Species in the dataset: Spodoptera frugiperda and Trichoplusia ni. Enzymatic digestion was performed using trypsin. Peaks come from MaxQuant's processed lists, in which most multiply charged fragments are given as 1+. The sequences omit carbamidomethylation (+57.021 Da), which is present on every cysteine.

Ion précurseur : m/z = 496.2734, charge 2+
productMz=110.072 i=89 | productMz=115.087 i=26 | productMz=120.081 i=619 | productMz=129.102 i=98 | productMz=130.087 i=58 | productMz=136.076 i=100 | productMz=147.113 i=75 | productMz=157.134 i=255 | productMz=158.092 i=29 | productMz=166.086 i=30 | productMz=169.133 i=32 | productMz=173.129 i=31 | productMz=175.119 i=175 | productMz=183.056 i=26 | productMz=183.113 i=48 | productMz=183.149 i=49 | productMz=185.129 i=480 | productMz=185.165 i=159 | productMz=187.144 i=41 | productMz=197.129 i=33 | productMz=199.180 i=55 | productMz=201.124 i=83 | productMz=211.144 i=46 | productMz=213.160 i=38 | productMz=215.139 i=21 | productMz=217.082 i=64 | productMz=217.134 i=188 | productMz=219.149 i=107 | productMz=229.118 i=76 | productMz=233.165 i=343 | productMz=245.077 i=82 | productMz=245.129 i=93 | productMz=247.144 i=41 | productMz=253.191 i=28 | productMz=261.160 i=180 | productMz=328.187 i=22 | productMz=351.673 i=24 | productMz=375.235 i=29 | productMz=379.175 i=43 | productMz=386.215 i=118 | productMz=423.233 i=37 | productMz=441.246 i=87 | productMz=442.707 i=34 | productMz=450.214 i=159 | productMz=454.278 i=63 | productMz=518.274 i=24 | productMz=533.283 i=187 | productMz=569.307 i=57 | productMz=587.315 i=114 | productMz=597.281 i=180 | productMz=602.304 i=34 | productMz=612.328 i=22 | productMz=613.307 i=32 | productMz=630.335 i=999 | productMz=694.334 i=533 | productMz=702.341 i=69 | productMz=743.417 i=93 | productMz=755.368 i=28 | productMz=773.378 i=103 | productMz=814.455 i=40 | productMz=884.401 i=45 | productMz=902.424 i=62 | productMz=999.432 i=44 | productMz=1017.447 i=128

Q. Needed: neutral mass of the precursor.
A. The neutral mass is 990.532 Da, from (m/z − 1.00728) × 2.

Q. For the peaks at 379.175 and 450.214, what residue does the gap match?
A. The gap comes to 71.039. The residue that fits is alanine (A), residue mass 71.037.

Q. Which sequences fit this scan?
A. LALPFAGM(ox)R
How sure: 0.99

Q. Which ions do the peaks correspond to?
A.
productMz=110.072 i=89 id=? | productMz=115.087 i=26 id=? | productMz=120.081 i=619 id=F immonium | productMz=129.102 i=98 id=? | productMz=130.087 i=58 id=? | productMz=136.076 i=100 id=? | productMz=147.113 i=75 id=? | productMz=157.134 i=255 id=a2 | productMz=158.092 i=29 id=y1-NH3 | productMz=166.086 i=30 id=? | productMz=169.133 i=32 id=? | productMz=173.129 i=31 id=? | productMz=175.119 i=175 id=y1 | productMz=183.056 i=26 id=? | productMz=183.113 i=48 id=? | productMz=183.149 i=49 id=? | productMz=185.129 i=480 id=b2 | productMz=185.165 i=159 id=? | productMz=187.144 i=41 id=? | productMz=197.129 i=33 id=? | productMz=199.180 i=55 id=? | productMz=201.124 i=83 id=? | productMz=211.144 i=46 id=? | productMz=213.160 i=38 id=? | productMz=215.139 i=21 id=? | productMz=217.082 i=64 id=? | productMz=217.134 i=188 id=? | productMz=219.149 i=107 id=? | productMz=229.118 i=76 id=? | productMz=233.165 i=343 id=? | productMz=245.077 i=82 id=? | productMz=245.129 i=93 id=? | productMz=247.144 i=41 id=? | productMz=253.191 i=28 id=? | productMz=261.160 i=180 id=? | productMz=328.187 i=22 id=? | productMz=351.673 i=24 id=? | productMz=375.235 i=29 id=? | productMz=379.175 i=43 id=y3 | productMz=386.215 i=118 id=y4-CH4SO | productMz=423.233 i=37 id=? | productMz=441.246 i=87 id=? | productMz=442.707 i=34 id=? | productMz=450.214 i=159 id=y4 | productMz=454.278 i=63 id=? | productMz=518.274 i=24 id=? | productMz=533.283 i=187 id=y5-CH4SO | productMz=569.307 i=57 id=? | productMz=587.315 i=114 id=? | productMz=597.281 i=180 id=y5 | productMz=602.304 i=34 id=? | productMz=612.328 i=22 id=? | productMz=613.307 i=32 id=? | productMz=630.335 i=999 id=y6-CH4SO | productMz=694.334 i=533 id=y6 | productMz=702.341 i=69 id=? | productMz=743.417 i=93 id=y7-CH4SO | productMz=755.368 i=28 id=? | productMz=773.378 i=103 id=? | productMz=814.455 i=40 id=y8-CH4SO | productMz=884.401 i=45 id=? | productMz=902.424 i=62 id=? | productMz=999.432 i=44 id=? | productMz=1017.447 i=128 id=?

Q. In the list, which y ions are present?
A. y1, y3, y4, y5 and y6.

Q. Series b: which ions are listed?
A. b2.

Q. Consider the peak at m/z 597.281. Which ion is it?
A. The identity of the m/z 597.281 peak is y5: the last 5 residues (FAGMR), charge 1+.